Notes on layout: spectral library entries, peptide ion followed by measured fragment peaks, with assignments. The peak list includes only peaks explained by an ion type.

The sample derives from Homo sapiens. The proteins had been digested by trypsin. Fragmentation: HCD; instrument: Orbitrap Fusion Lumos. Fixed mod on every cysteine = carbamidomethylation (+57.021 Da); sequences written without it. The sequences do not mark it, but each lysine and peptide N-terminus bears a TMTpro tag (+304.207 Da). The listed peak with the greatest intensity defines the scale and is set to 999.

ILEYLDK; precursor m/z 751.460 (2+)
305.214 | 520 [whole tag]; 390.303 | 392 [a1];
418.299 | 972 [b1]; 451.320 | 999 [y1];
531.383 | 373 [b2]; 566.347 | 434 [y2];
660.425 | 510 [b3]; 679.432 | 286 [y3];
823.489 | 288 [b4]; 824.492 | 409 [y4-H2O];
842.494 | 291 [y4]; 936.572 | 170 [b5];
971.537 | 140 [y5]; 1051.600 | 237 [b6];
1084.620 | 246 [y6]
How sure: 0.99

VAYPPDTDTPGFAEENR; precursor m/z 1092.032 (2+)
289.161 | 130 [y2]; 305.214 | 174 [whole tag];
376.288 | 275 [a1]; 404.283 | 707 [b1];
475.320 | 921 [b2]; 610.388 | 339 [a3];
638.383 | 999 [b3]; 919.426 | 213 [y8];
1020.473 | 650 [y9]; 1236.547 | 296 [y11];
1237.552 | 410 [y11 13C]; 1448.627 | 150 [y13];
1449.629 | 234 [y13 13C]; 1545.679 | 541 [y14]
How sure: 0.99

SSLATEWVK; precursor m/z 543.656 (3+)
159.092 | 702 [Imm-W]; 213.087 | 35 [int. TE-H2O];
231.097 | 41 [int. TE]; 305.214 | 55 [whole tag];
360.225 | 78 [y3-NH3++]; 392.247 | 45 [b1];
451.320 | 999 [y1]; 461.269 | 31 [b2-H2O];
479.279 | 136 [b2]; 550.389 | 564 [y2];
564.369 | 53 [a3]; 574.353 | 34 [b3-H2O];
592.363 | 312 [b3]; 663.400 | 348 [b4];
736.468 | 193 [y3]; 746.437 | 182 [b5-H2O];
764.447 | 159 [b5]; 865.498 | 69 [a6];
875.479 | 142 [b6-H2O]; 893.489 | 557 [b6]
How sure: 0.99

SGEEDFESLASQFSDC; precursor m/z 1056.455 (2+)
120.081 | 283 [Imm-F]; 179.048 | 564 [y1];
216.098 | 315 [int. SQ]; 276.065 | 76 [y2-H2O];
287.135 | 78 [int. ASQ]; 294.075 | 506 [y2];
350.134 | 86 [int. FSD]; 363.097 | 67 [y3-H2O];
363.166 | 130 [int. SQF]; 381.108 | 275 [y3];
392.247 | 118 [b1]; 510.165 | 83 [y4-H2O];
528.176 | 268 [y4]; 578.311 | 187 [b3];
638.223 | 82 [y5-H2O]; 707.353 | 199 [b4];
822.380 | 999 [b5]; 941.453 | 63 [a6];
969.448 | 409 [b6]; 1070.495 | 106 [a7];
1098.490 | 672 [b7]; 1157.526 | 72 [a8];
1167.511 | 694 [b8-H2O]; 1185.521 | 738 [b8];
1270.611 | 165 [a9]; 1280.595 | 384 [b9-H2O];
1298.605 | 393 [b9]; 1369.643 | 467 [b10];
1438.662 | 153 [b11-H2O]; 1456.677 | 141 [b11];
1566.721 | 83 [b12-H2O]; 1584.732 | 97 [b12]
How sure: 0.99